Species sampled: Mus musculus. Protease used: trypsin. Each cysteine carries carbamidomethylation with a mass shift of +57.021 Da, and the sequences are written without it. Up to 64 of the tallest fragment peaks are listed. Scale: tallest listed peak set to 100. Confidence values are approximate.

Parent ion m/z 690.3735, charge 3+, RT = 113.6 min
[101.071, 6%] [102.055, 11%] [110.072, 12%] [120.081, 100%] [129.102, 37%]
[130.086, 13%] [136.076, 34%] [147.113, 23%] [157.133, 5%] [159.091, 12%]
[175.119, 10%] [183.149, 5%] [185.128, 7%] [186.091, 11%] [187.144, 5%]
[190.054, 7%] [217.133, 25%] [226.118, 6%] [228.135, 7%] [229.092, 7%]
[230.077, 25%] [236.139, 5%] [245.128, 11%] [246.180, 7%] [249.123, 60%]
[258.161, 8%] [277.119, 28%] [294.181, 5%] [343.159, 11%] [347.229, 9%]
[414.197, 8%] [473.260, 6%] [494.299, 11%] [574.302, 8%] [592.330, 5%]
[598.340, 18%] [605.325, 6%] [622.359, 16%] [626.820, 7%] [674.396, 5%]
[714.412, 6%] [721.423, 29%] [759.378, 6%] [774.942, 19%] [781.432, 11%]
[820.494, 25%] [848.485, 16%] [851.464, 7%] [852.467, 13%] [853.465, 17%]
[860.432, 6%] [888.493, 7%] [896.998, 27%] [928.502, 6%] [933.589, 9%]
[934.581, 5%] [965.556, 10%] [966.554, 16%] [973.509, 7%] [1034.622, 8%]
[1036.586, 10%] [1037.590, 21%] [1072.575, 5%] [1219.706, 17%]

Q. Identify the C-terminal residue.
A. K, that is, lysine.

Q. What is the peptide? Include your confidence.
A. FEPFSNKGQTLVVQFTVK
ID confidence: 99%

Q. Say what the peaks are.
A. imm(Q) = 101.071 | imm(E) = 102.055 | imm(F) = 120.081 | y1-H2O = 129.102 | y1-NH3 = 130.086 | y1 = 147.113 | internal-PF-CO = 217.133 | internal-VQ = 228.135 | internal-PF = 245.128 | y2 = 246.180 | a2 = 249.123 | b2 = 277.119 | y3 = 347.229 | y4 = 494.299 | internal-PFSNK = 574.302 | y16^3 = 598.340 | y5-NH3 = 605.325 | y5 = 622.359 | y12^2 = 674.396 | y6 = 721.423 | y14^2 = 774.942 | y7 = 820.494 | y15^2 = 848.485 | y16-NH3^2 = 888.493 | y16^2 = 896.998 | y8 = 933.589 | y9 = 1034.622 | y11 = 1219.706